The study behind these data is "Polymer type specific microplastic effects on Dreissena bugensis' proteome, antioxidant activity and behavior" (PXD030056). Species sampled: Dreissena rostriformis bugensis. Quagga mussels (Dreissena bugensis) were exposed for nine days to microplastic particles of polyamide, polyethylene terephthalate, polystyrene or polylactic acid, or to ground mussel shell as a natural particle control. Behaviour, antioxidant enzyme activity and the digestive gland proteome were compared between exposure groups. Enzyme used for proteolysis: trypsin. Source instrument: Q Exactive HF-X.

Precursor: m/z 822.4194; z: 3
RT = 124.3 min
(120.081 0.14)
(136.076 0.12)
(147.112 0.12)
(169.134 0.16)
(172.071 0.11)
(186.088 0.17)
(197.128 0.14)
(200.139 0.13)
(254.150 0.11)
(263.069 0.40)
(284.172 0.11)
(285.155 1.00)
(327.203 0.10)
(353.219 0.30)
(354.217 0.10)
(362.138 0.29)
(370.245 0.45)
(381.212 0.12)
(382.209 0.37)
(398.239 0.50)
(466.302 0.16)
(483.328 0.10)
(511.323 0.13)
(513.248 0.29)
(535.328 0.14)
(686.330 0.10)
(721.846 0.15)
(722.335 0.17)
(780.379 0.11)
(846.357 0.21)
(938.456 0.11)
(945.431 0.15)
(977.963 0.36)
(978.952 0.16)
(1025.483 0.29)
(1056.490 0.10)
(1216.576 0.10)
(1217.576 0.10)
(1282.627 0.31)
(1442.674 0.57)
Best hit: IGNILPVGQMPEGTIVC[Carbamidomethyl]C[Carbamidomethyl]LEHK
How sure: probable
Calculated monoisotopic mass: 2464.2277 Da
Precursor mass error: +3.5 ppm
Matched intensity: 64%
Backbone bonds with an ion: 10 of 21
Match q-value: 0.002
Protein match: Large ribosomal subunit protein uL2 (DPMN_139097, A0A9D4G8E8)
Location: 98-119
Residues whose order the peaks leave open: I1-N3, P6-M10, P11-E12, G13-I15, C18-E20
Explained peaks:
(120.081 0.14) <unknown>
(136.076 0.12) <unknown>
(147.112 0.12) <y1>
(169.134 0.16) <internal PV-CO>
(172.071 0.11) <internal GN>
(186.088 0.17) <internal GQ>
(197.128 0.14) <internal PV>
(200.139 0.13) <unknown>
(254.150 0.11) <internal PVG>
(263.069 0.40) <unknown>
(284.172 0.11) <y2>
(285.155 1.00) <b3>
(327.203 0.10) <unknown>
(353.219 0.30) <unknown>
(354.217 0.10) <unknown>
(362.138 0.29) <unknown>
(370.245 0.45) <a4>
(381.212 0.12) <b4-NH3>
(382.209 0.37) <internal PVGQ>
(398.239 0.50) <b4>
(466.302 0.16) <unknown>
(483.328 0.10) <a5>
(511.323 0.13) <b5>
(513.248 0.29) <internal PVGQM>
(535.328 0.14) <unknown>
(686.330 0.10) <y5>
(721.846 0.15) <y12++>
(722.335 0.17) <unknown>
(780.379 0.11) <unknown>
(846.357 0.21) <y6>
(938.456 0.11) <unknown>
(945.431 0.15) <y7>
(977.963 0.36) <y17++>
(978.952 0.16) <unknown>
(1025.483 0.29) <unknown>
(1056.490 0.10) <unknown>
(1216.576 0.10) <y10>
(1217.576 0.10) <y10 M+1>
(1282.627 0.31) <unknown>
(1442.674 0.57) <y12>